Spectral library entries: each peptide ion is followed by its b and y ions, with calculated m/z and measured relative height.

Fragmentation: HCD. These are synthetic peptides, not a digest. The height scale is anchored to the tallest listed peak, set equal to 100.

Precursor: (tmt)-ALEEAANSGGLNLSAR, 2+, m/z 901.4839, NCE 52
175.119 (50) y1
246.156 (9) y2
301.207 (100) b1
333.188 (6) y3
414.291 (41) b2
446.272 (5) y4
543.334 (45) b3
560.315 (2) y5
672.377 (50) b4
743.414 (25) b5
787.442 (2) y8
814.451 (10) b6
928.494 (3) b7
1072.547 (1) b9

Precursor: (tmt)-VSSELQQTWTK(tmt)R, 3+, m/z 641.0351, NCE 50
175.119 (44) y1
266.692 (2) y2++
329.239 (37) b1
410.256 (1) y4++
416.271 (31) b2
503.303 (38) b3
532.377 (3) y2
632.345 (100) b4
645.380 (3) y8++
745.429 (21) b5
819.504 (4) y4
873.488 (10) b6
920.552 (3) y5
1001.547 (4) b7
1048.610 (3) y6
1176.669 (2) y7
1289.753 (1) y8

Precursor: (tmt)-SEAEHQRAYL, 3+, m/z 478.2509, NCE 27
132.102 (32) y1
295.165 (13) y2
392.195 (57) b5++
394.214 (81) y6++
446.245 (23) b2
456.225 (16) b6++
494.254 (27) y8++
517.282 (37) b3
522.303 (23) y4
534.275 (11) b7++
569.794 (57) b8++
646.325 (100) b4
650.362 (85) y5
651.325 (89) b9++
787.421 (24) y6

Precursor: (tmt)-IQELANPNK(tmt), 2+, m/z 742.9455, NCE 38
343.254 (49) b1
376.276 (46) y1
471.313 (33) b2
490.319 (10) y2
587.371 (100) y3
600.355 (60) b3
701.414 (31) y4
713.440 (42) b4
772.451 (20) y5
784.477 (38) b5
885.536 (16) y6
898.520 (43) b6
995.572 (2) b7
1014.578 (6) y7
1109.615 (2) b8
1142.637 (9) y8

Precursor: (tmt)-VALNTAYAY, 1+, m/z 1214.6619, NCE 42
182.081 (2) y1
253.118 (1) y2
329.239 (98) b1
400.276 (100) b2
513.360 (35) b3
627.403 (41) b4
728.450 (12) b5
799.488 (3) b6

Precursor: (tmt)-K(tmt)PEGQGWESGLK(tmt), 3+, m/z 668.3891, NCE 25
294.218 (23) b1++
376.276 (39) y1
407.265 (36) b3++
435.776 (7) b4++
489.360 (7) y2
499.805 (26) b5++
528.316 (25) b6++
546.381 (31) y3
587.428 (23) b1
621.356 (60) b7++
633.413 (63) y4
685.877 (100) b8++
708.870 (25) y11++
729.393 (30) b9++
757.904 (21) b10++
762.456 (43) y5
814.446 (40) b11++
1005.557 (16) y7
1190.637 (14) y9
1416.732 (11) y11

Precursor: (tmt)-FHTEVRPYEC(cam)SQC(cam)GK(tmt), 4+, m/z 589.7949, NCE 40
217.152 (2) y2++
257.652 (8) b2++
297.168 (5) y3++
308.176 (5) b3++
372.698 (5) b4++
376.276 (33) y1
377.239 (20) b1
422.232 (2) b5++
433.297 (100) y2
463.577 (6) b9+++
500.282 (14) b6++
514.298 (17) b2
548.809 (3) b7++
593.328 (67) y3
615.345 (4) b3
630.340 (11) b8++
694.862 (43) b9++
721.386 (6) y4
744.388 (13) b4
774.877 (10) b10++
808.418 (2) y5
818.393 (5) b11++
843.456 (4) b5
882.422 (3) b12++